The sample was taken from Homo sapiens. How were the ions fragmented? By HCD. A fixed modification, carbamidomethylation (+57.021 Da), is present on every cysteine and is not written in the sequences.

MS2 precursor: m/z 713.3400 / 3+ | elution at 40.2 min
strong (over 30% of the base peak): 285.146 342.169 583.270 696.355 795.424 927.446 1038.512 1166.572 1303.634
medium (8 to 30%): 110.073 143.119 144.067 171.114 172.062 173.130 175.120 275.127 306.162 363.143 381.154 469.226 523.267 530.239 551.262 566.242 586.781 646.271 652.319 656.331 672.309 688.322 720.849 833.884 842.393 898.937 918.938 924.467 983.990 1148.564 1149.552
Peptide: (ac)-ELGLNEHHQNEVINYMR
Reliability: fairly confident
Modifications: acetylation on the N-terminus
Formula: C91H140N28O30S
Error: -1.4 ppm
Share of listed intensity explained: 91%
Species: Homo sapiens
Order not fixed by the main ion series: N5-E6
Marked peaks: {"110.073": "imm(H)", "143.119": "internal-LG-CO", "144.067": "a1", "171.114": "internal-LG", "172.062": "b1", "175.120": "y1", "275.127": "internal-HH", "285.146": "b2", "306.162": "y2", "342.169": "b3", "363.143": "internal-NEH-H2O", "381.154": "internal-NEH", "469.226": "y3", "566.242": "y4-NH3", "583.270": "y4", "652.319": "y10²⁺", "656.331": "y16³⁺", "672.309": "b11²⁺", "696.355": "y5", "720.849": "y11²⁺", "795.424": "y6", "833.884": "y13-NH3²⁺", "842.393": "y13²⁺", "898.937": "y14²⁺", "918.938": "y15-NH3²⁺", "924.467": "y7", "927.446": "y15²⁺", "983.990": "y16²⁺", "1038.512": "y8", "1148.564": "y9-H2O", "1149.552": "y9-NH3", "1166.572": "y9", "1303.634": "y10"}